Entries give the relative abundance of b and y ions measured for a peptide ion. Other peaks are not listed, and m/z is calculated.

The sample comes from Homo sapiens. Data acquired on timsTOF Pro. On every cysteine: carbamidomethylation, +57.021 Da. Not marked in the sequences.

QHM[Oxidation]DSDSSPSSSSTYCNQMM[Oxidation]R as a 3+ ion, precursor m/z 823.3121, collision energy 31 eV
1564.619  20 y13
1450.539  16 b14
1293.502  27 y10
1206.470  57 y9
1119.438  39 y8
1088.395  85 b10
1018.390  50 y7
1008.371  30 b18 2+
944.341  65 b17 2+
904.310  45 b8
887.320  61 b16 2+
855.327  48 y6
826.329  80 y14 2+
817.278  45 b7
807.305  48 b15 2+
782.813  34 y13 2+
695.296  27 y5
690.771  46 y11 2+
647.255  52 y10 2+
603.739  67 y9 2+
581.253  100 y4
560.223  65 y8 2+
544.701  99 b10 2+
509.699  77 y7 2+
453.195  76 y3
322.154  55 y2

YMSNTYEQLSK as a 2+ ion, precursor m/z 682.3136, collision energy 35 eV
1200.557  79 y10
1069.516  80 y9
982.484  82 y8
868.441  100 y7
767.393  81 y6
604.330  77 y5
347.229  50 y3

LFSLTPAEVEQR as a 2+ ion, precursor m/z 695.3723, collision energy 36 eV
1276.653  20 y11
1129.585  25 y10
1042.553  37 y9
929.469  63 y8
828.421  100 y7
660.331  49 y5
562.324  58 b5
531.289  32 y4
432.220  54 y3
348.192  67 b3
261.160  71 b2

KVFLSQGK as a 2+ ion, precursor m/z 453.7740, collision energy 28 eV
778.446  17 y7
760.435  22 b7
679.377  100 y6
575.355  29 b5
532.309  37 y5
488.323  27 b4
419.225  50 y4
375.239  32 b3
332.193  36 y3
204.134  44 y2

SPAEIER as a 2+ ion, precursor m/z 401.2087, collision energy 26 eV
714.378  20 y6
627.298  40 b6
617.325  100 y5
546.288  24 y4
417.246  33 y3
304.162  27 y2

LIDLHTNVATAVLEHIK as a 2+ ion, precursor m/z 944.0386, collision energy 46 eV
1361.779  59 b13
1248.695  68 b12
981.573  71 y9
906.504  69 b8
807.436  81 b7
738.451  66 y6
693.393  100 b6
639.382  57 y5
592.345  43 b5
526.298  82 y4
455.286  90 b4

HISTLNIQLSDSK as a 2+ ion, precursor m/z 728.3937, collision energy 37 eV
1318.721  21 y12
1309.675  8 b12
1222.643  20 b11
1205.637  100 y11
1118.605  21 y10
1107.616  10 b10
1020.584  16 b9
1017.557  15 y9
907.500  30 b8
904.473  24 y8
790.430  26 y7
779.441  7 b7
677.346  36 y6
666.357  46 b6
552.314  23 b5
549.288  51 y5
439.230  24 b4
436.204  5 y4
349.172  18 y3
338.182  11 b3
251.150  21 b2
234.145  14 y2